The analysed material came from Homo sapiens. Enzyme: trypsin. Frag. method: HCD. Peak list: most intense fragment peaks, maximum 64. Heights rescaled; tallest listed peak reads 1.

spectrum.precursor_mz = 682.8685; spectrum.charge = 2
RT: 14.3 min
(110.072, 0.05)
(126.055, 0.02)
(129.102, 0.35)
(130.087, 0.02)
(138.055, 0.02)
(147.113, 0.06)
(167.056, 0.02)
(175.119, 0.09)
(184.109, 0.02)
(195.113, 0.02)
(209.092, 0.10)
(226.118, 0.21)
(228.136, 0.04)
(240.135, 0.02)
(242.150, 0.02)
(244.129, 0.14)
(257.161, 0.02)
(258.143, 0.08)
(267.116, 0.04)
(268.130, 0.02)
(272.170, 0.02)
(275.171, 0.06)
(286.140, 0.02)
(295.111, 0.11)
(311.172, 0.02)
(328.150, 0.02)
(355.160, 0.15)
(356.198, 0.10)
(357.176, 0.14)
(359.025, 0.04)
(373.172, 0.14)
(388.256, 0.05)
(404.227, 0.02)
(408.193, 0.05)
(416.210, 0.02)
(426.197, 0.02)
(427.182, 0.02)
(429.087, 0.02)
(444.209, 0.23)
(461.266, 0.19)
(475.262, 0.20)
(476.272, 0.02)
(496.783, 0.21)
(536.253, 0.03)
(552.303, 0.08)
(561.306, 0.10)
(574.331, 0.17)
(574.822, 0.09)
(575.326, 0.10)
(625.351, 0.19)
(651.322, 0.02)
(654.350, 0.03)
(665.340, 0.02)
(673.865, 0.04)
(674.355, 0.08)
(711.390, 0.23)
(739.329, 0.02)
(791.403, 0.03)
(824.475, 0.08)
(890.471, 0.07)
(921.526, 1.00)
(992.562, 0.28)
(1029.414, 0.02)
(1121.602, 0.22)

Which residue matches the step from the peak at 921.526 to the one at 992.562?
Here the gap is 71.036, a match for alanine (A) with its residue mass of 71.037.

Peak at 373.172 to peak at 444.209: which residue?
The interval measures 71.037 and matches alanine (A), residue mass 71.037.

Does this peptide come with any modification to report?
No modifications to list.

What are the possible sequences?
DKEAPLHVAQTR, probability 99%

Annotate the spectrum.
110.07 [imm H]; 175.12 [y1]; 226.12 [b2-18]; 240.14 [internal KE-18]; 244.13 [b2]; 258.14 [internal KE]; 355.16 [b3-18]; 356.20 [y6^2+]; 373.17 [b3]; 404.23 [y3]; 426.20 [b4-18]; 427.18 [b4-17]; 444.21 [b4]; 461.27 [y8^2+]; 475.26 [y4]; 496.78 [y9^2+]; 552.30 [y10-18^2+]; 561.31 [y10^2+]; 574.33 [y5]; 625.35 [y11^2+]; 654.35 [b6]; 673.87 [precursor-18^2+]; 674.36 [precursor-17^2+]; 711.39 [y6]; 791.40 [b7]; 824.48 [y7]; 890.47 [b8]; 921.53 [y8]; 992.56 [y9]; 1121.60 [y10]

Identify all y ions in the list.
y1, y3, y4, y5, y6, y7, y8, y9, y10 and y11.

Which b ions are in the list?
b2, b3, b4, b6, b7 and b8.